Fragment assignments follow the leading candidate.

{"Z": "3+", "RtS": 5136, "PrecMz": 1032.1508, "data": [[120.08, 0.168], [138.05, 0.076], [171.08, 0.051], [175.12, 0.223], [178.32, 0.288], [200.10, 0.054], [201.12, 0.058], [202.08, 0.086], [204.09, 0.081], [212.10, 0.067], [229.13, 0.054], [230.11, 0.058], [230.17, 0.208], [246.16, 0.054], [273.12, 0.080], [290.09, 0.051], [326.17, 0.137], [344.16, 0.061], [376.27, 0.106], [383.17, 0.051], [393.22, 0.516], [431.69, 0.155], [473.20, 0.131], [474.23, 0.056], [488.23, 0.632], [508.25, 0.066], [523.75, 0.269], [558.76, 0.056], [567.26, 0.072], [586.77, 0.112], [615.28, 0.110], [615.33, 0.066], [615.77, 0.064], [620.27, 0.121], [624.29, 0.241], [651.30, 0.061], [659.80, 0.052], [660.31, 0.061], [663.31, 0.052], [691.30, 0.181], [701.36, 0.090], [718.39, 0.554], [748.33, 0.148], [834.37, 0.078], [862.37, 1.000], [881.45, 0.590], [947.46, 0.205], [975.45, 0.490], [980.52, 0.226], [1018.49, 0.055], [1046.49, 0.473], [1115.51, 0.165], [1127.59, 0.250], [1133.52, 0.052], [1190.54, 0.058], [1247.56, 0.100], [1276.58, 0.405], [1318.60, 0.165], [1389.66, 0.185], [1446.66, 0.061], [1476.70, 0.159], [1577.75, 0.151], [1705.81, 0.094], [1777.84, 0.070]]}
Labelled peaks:
F immonium	120.08
y1+	175.12
internal GAA	200.10
internal SL	201.12
internal SGG	202.08
internal GAT-H2O	212.10
y2-NH3+	229.13
internal GAT	230.11
intact tag	230.17
y2+	246.16
internal ASGG	273.12
internal PLD	326.17
y3+	393.22
b1+	473.20
y4+	508.25
b2+	620.27
a3+	663.31
b3+	691.30
y6-NH3+	701.36
y6+	718.39
b4+	748.33
a5+	834.37
b5+	862.37
y7+	881.45
a6+	947.46
b6+	975.45
y8+	980.52
a7+	1018.49
b7+	1046.49
b8-H2O+	1115.51
y9+	1127.59
b8+	1133.52
b9+	1190.54
b10+	1247.56
y10+	1276.58
b11+	1318.60
b13+	1446.66
y12+	1476.70
y13+	1577.75
Top hit: (tmt)-Y(ph)FAGNLASGGAAGATSLC(mmts)FVYPLDFAR
Conf.: confident, 99%
PTMs: a TMT 6/10/11-plex tag on the N-terminus, phosphorylation on Y1 and methylthio (MMTS) blocking on C18
Chemical formula: C135[13C]4H206N32[15N]O41PS2
Theoretical neutral mass: 3093.4333 Da
Precursor mass error: -0.9 ppm
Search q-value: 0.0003
Neutral mass: 3093.431 Da

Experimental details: Origin (species): Mus musculus. enzyme=trypsin. Acquisition was done on Orbitrap Fusion Lumos.